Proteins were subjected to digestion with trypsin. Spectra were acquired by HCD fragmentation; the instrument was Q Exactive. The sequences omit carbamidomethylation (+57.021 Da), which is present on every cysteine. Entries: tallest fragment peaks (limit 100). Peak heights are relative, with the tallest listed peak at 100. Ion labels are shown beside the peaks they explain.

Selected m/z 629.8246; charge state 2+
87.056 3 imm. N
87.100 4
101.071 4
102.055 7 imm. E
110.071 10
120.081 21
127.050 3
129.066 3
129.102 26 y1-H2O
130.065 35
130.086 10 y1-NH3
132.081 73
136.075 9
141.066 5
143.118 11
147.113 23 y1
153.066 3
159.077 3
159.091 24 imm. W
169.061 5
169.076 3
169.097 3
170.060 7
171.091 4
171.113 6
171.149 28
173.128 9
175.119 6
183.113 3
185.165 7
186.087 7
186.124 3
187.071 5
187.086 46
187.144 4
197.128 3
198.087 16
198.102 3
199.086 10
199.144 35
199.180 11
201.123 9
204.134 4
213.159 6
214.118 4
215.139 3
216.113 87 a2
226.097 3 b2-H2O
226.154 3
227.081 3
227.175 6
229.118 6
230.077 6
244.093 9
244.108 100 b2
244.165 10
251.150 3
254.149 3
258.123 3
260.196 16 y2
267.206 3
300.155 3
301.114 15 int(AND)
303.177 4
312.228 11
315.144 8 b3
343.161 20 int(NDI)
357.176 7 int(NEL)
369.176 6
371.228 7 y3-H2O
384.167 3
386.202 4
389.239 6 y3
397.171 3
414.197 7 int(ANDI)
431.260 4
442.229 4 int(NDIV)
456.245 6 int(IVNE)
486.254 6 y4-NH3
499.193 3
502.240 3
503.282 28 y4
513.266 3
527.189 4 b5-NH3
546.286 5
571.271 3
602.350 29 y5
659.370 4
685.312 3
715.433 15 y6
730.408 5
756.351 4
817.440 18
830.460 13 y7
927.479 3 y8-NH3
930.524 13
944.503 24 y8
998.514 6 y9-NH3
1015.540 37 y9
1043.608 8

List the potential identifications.
GWANDIVNELK, 0.99

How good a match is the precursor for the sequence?
The error is -0.6 ppm, given a calculated m/z of 629.8250.

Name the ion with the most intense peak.
The peak at m/z 244.108 comes from b2, that is, the first 2 residues (GW), charge 1+.